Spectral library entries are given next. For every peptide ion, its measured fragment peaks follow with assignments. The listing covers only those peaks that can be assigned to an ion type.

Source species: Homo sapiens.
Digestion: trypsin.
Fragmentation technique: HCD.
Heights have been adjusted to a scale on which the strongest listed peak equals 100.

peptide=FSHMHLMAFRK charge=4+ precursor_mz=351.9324
110.072 13 H immonium
120.081 100 F immonium
129.103 8 y1-H2O
130.087 2 y1-NH3
147.113 3 y1
197.104 3 internal SH-CO
207.088 1 internal SH-H2O
207.113 6 a2
223.156 1 internal HL-CO
225.099 14 internal SH
241.112 3 internal HM-CO
251.151 1 internal HL
269.107 10 internal HM
303.214 3 y2
326.685 4 y5^2
356.140 11 internal SHM
375.214 1 internal AFR
377.183 6 b6^2
382.191 3 internal MHL
383.227 3 y6^2
390.873 7 y9^3
406.167 6 internal HMH
419.884 10 y10^3
433.258 1 y3-NH3
450.283 8 y3
451.757 6 y7^2
493.198 19 internal SHMH
504.293 3 y4-NH3
517.277 6 y8^2
519.250 3 internal HMHL
521.321 35 y4
635.332 3 y5-NH3
640.265 1 b5
652.361 29 y5
765.448 9 y6
902.511 1 y7
Match confidence: confident

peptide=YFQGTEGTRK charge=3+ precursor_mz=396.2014
101.071 5 Q immonium
102.055 6 E immonium
120.081 78 F immonium
129.102 8 y1-H2O
130.087 5 y1-NH3
136.076 100 Y immonium
147.113 7 y1
276.135 9 internal FQ
283.145 27 a2
286.662 6 y5-H2O^2
311.140 3 b2
374.702 4 y7^2
404.262 3 y3
429.726 19 y8-H2O^2
430.219 24 y8-NH3^2
444.220 3 internal EGTR
461.284 25 y4
512.265 5 y9^2
572.316 5 y5-H2O
590.324 15 y5
691.374 8 y6
730.391 3 y7-H2O
748.396 32 y7
859.426 4 y8-NH3
Match confidence: confident

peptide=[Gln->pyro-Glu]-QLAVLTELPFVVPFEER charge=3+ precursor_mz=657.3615
120.081 26 F immonium
175.120 10 y1
185.128 8 internal LA
187.144 6 internal LT-CO
197.129 15 a2
215.141 10 internal LT
217.135 10 internal PF-CO
231.097 11 internal TE
243.134 6 internal EL
245.128 13 internal PF
268.167 9 a3
296.162 14 b3
304.161 9 y2
339.167 25 y5^2
367.234 33 a4
395.229 34 b4
433.202 9 y3
443.267 6 internal PFVV
508.315 10 b5
560.296 12 y9^2
580.265 7 y4
591.353 10 b6-H2O
609.361 6 b6
677.325 100 y5
720.400 15 b7-H2O
776.393 25 y6
851.479 6 b8
857.460 14 y7-H2O
875.464 17 y7
1022.534 6 y8
1119.581 51 y9
Match confidence: confident

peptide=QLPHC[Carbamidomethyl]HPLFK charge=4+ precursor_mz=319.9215
110.071 99 H immonium
120.081 72 F immonium
129.102 71 y1-H2O
130.086 44 y1-NH3
133.043 13 C(cam) immonium
147.113 67 y1
224.139 20 b2-H2O
252.662 96 y4^2
276.170 13 y2-H2O
294.181 100 y2
313.494 13 y7^3
345.844 41 y8^3
395.149 28 internal PHC[Carbamidomethyl]
401.207 12 y6^2
407.265 45 y3
435.154 15 internal HC[Carbamidomethyl]H
469.737 63 y7^2
504.317 56 y4
532.208 31 internal PHC[Carbamidomethyl]H
756.324 18 b6-NH3
801.409 13 y6
Match confidence: confident